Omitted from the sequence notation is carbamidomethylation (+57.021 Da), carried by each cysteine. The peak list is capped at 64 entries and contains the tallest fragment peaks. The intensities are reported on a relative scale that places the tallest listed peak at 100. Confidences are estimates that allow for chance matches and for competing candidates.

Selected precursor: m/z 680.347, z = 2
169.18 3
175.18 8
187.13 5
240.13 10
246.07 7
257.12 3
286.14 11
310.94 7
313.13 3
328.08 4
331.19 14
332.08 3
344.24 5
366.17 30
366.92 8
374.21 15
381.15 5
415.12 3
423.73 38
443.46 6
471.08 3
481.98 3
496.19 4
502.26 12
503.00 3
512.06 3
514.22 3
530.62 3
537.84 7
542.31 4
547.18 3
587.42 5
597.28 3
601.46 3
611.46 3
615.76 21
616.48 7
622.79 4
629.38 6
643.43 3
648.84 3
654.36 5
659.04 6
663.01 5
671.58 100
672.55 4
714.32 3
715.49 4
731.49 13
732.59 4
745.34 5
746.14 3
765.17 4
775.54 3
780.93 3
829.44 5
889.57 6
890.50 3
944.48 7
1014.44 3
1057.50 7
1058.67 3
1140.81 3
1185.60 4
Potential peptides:
#1 EGVLDDATVERR - very high
Modifications: none | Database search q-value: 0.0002 | Stretches of unproven order: L4-D5, A7-E10
Peak annotations: 169.18 -> b2-H2O, 175.18 -> y1, 187.13 -> b2, 286.14 -> b3, 331.19 -> y2, 366.17 -> y6^2, 423.73 -> y7^2, 514.22 -> b5, 537.84 -> y9^2, 542.31 -> y4-NH3, 587.42 -> y10^2, 615.76 -> y11^2, 629.38 -> b6, 643.43 -> y5-NH3, 671.58 -> prec-H2O^2, 731.49 -> y6, 732.59 -> y6 iso1, 829.44 -> y7-NH3, 944.48 -> y8-NH3, 1057.50 -> y9-NH3, 1058.67 -> y9-NH3 iso1, 1185.60 -> b11

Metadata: The sample analysed here came from Methylorubrum extorquens PA1. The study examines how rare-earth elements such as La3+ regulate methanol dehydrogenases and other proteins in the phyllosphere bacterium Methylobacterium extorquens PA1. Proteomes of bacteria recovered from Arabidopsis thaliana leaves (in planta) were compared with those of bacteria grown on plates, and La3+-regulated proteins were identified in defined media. Recorded for this sample: strain: PA1; material: bacterial cells; setting: in planta (Arabidopsis thaliana phyllosphere). Digested with trypsin. The spectra come from Orbitrap Fusion, and fragmentation was by HCD. MS2 resolution: low (0.5 m/z tolerance).